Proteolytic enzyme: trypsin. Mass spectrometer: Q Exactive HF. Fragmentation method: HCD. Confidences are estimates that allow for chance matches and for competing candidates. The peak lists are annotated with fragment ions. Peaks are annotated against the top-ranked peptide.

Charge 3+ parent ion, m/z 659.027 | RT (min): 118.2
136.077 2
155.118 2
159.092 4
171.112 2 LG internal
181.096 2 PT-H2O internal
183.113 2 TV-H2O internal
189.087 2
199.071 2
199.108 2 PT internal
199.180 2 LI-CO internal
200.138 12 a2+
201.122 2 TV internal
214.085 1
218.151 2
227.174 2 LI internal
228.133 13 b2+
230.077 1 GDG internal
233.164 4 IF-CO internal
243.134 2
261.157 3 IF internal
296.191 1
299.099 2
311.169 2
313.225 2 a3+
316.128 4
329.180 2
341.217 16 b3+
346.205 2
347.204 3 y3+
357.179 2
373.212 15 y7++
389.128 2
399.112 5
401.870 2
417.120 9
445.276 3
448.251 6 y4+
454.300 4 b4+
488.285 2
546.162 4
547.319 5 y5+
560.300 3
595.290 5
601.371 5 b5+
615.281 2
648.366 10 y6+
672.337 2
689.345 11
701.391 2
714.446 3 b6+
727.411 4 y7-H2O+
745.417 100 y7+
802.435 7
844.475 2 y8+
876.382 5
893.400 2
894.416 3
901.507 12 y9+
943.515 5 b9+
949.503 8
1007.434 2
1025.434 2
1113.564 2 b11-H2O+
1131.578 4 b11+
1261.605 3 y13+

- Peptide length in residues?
  Residue count: 19.

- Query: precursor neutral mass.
  In daltons, 1974.059, from (m/z − 1.00728) × 3.

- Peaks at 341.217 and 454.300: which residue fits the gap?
  Gap 113.083: leucine or isoleucine (L/I), residue mass 113.084.

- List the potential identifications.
  NLIIFLGDGMGVPTVTATR (firm, 99%)

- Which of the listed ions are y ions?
  y3, y4, y5, y6, y7, y8, y9 and y13.

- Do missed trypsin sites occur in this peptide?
  No missed cleavages.

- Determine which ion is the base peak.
  The peak at m/z 745.417 is assigned to y7+, which represents the last 7 residues (PTVTATR), charge 1+.